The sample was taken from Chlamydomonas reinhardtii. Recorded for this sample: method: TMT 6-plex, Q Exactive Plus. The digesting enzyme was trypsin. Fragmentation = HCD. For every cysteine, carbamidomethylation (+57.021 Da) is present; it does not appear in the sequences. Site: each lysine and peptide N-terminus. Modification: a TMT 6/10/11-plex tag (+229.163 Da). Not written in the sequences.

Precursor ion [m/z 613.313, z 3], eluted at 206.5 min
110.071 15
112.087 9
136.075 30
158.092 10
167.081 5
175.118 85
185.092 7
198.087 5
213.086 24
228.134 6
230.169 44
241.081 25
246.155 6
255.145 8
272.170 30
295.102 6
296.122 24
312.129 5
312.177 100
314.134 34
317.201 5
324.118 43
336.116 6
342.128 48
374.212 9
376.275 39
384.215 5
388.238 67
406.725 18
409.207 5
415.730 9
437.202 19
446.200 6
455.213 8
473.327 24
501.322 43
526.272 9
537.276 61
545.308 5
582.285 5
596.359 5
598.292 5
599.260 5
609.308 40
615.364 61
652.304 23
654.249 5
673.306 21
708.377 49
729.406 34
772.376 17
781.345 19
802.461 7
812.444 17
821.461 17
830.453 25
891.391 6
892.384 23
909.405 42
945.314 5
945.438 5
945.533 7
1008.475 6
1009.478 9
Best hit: SAINNTVQEDYGAAR (99%)
Modifications: only the fixed ones
Formula: C74[13C]4H125N22[15N]O28
Monoisotopic mass: 1836.9169 Da
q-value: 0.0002
Source protein: AAA+ ATPase domain-containing protein (CHLRE_16g685450v5, A0A2K3CUR8)
Residues: 539-553
Species: Chlamydomonas reinhardtii
Precursor neutral mass: 1836.917 Da
Order not fixed by the main ion series: G12-A13
Peak assignments: 112.087 is imm. R-NH3; 136.075 is imm. Y; 158.092 is y(1)-NH3; 175.118 is y(1); 228.134 is int IN; 230.169 is intact tag; 246.155 is y(2); 317.201 is b(1); 336.116 is int DYG; 374.212 is y(4); 388.238 is b(2); 446.200 is y(8)-H2O^2; 473.327 is a(3); 501.322 is b(3); 537.276 is y(5); 615.364 is b(4); 652.304 is y(6); 729.406 is b(5); 781.345 is y(7); 802.461 is a(6); 812.444 is b(6)-H2O; 830.453 is b(6); 891.391 is y(8)-H2O; 892.384 is y(8)-NH3; 909.405 is y(8); 1008.475 is y(9)